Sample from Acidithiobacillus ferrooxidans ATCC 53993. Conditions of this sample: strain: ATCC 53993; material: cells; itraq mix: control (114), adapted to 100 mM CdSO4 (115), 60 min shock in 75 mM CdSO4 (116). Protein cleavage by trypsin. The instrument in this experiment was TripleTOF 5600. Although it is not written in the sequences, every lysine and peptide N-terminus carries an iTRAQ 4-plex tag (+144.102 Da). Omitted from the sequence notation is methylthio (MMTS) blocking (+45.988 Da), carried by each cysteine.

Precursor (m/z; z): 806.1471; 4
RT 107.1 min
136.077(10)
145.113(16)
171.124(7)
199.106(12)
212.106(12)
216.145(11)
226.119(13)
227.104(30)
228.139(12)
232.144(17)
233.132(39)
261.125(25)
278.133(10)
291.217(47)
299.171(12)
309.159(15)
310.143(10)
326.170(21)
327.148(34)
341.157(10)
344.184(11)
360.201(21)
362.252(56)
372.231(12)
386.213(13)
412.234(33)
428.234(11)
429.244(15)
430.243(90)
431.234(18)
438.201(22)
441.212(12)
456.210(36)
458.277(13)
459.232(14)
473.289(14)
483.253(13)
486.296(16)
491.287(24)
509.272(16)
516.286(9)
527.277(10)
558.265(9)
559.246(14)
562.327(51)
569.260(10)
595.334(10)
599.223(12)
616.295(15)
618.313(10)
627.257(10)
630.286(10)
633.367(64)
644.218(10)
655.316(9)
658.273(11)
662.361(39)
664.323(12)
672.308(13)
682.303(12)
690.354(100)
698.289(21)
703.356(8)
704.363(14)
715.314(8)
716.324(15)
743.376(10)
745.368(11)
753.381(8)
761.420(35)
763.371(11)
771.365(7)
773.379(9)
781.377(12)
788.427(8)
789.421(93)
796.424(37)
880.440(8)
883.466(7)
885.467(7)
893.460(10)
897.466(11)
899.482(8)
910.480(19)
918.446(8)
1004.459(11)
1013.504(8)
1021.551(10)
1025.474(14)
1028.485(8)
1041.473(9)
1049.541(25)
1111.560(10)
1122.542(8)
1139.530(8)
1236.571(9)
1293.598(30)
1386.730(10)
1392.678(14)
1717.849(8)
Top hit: SPTPYVPYPAGTEPEVVGPNDNYAAEAK, 99%
Formula: C140[13C]6H217N33[15N]2O47 | Mass error: -6.7 ppm | Explained intensity: 49% | Neutral mass: 3220.559 Da
Fragment assignments: 690.354 b5; 789.421 b6; 430.243 b3; 633.367 y5; 362.252 y2; 562.327 y4; 291.217 y1; 662.361 a5; 796.424 y6; 456.210 int PAGTE; 412.234 b3-H2O; 227.104 int EP; 1293.598 y11; 1049.541 b8; 491.287 y3; 326.170 int PEV; 910.480 y7; 232.144 b1; 473.289 y3-H2O; 1392.678 y12; 226.119 int PAG; 199.106 int PT; 893.460 y7-NH3; 136.077 imm(Y); 1139.530 y9; 1717.849 y15